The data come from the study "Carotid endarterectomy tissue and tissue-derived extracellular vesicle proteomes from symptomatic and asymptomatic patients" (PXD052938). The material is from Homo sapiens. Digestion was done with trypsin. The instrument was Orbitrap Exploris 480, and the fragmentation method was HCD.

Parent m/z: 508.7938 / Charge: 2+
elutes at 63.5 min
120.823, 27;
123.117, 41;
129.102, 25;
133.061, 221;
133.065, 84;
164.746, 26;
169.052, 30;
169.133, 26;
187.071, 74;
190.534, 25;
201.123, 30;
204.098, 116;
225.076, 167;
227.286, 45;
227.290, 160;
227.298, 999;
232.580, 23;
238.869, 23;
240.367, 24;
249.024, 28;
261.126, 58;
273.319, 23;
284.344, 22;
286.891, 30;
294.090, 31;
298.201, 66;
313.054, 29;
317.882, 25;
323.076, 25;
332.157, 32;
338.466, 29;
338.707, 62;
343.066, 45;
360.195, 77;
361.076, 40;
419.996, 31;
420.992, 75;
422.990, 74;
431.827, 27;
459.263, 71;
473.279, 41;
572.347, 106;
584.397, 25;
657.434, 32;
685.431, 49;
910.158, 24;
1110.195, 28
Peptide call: M(ox)LVVLLQAN
Match probability: 0.99
Mods: oxidation on M1; Precursor error: -0.5 ppm; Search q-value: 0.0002; Protein match: Annexin A5 (ANXA5, P08758); Species: Homo sapiens; Measured neutral mass: 1015.573 Da; Specificity: one end was not made by the enzyme; Residues the ladder does not order: M1-L2
What each peak is: [(133.061, "y_1"), (187.071, "y_2-NH3"), (204.098, "y_2"), (261.126, "b_2"), (332.157, "y_3"), (360.195, "b_3"), (459.263, "b_4"), (572.347, "b_5"), (657.434, "a_6"), (685.431, "b_6")]